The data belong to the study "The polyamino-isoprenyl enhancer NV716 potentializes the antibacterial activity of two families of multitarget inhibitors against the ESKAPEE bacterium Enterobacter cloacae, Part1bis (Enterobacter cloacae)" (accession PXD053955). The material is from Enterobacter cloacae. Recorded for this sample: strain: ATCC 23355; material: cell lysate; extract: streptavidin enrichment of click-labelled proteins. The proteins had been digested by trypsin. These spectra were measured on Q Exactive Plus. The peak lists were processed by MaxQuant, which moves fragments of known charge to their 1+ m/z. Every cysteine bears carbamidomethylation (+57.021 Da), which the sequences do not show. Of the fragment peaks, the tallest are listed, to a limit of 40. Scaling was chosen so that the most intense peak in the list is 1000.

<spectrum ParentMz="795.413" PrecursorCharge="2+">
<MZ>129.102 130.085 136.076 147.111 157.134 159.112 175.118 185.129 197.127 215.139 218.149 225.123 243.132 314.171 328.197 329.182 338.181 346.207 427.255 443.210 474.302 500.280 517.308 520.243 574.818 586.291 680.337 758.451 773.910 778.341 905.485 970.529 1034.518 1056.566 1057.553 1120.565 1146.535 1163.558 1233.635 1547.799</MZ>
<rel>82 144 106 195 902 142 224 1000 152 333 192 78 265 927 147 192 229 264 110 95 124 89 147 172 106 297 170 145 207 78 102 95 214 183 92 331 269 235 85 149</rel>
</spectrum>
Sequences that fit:
  ALEIEEM(+15.99)QLK(+43.01)QAK | probable
PTMs: oxidation on M7 and carbamylation on K10
Cleavages seen: 10 of 12
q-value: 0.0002
Precursor neutral mass: 1588.811 Da
Labelled peaks: 185.129 b2, 314.171 b3, 157.134 a2, 215.139 LE-CO internal, 1146.535 y9-NH3, 243.132 LE internal, 346.207 y3, 1163.558 y9, 1034.518 y8, 147.111 y1, 218.149 y2, 329.182 y3-NH3, 328.197 y3-H2O, 517.308 y4, 758.451 y6, 130.085 y1-NH3, 427.255 b4, 905.485 y7, 970.529 y8-CH4SO, 500.280 y4-NH3, 129.102 y1-H2O, 225.123 LE-H2O internal